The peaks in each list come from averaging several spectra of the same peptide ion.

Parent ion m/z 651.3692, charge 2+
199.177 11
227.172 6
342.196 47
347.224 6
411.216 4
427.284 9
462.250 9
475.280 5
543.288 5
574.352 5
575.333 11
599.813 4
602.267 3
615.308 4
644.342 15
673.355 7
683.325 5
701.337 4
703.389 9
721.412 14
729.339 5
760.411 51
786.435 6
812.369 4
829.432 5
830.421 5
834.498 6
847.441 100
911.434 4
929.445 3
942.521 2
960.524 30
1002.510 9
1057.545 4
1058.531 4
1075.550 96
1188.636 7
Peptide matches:
- LIDISGQLDTVK | 99%
Chemical formula: C57H100N14O20; Monoisotopic mass: 1300.7238 Da; Share of listed intensity explained: 77%
Peak identities:
y(3)	347.22
y(4)	462.25
y(5)	575.33
y(6)	703.39
y(7)	760.41
y(8)	847.44
y(9)	960.52
y(10)	1075.55
y(11)	1188.64
b(2)	227.17
b(3)	342.20
y(8)-H2O	829.43
y(8)-NH3	830.42
y(9)-H2O	942.52
y(10)-H2O	1057.55
y(10)-NH3	1058.53
a(2)	199.18

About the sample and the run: Derived from Zea mays. Note that fragmentation was by CID.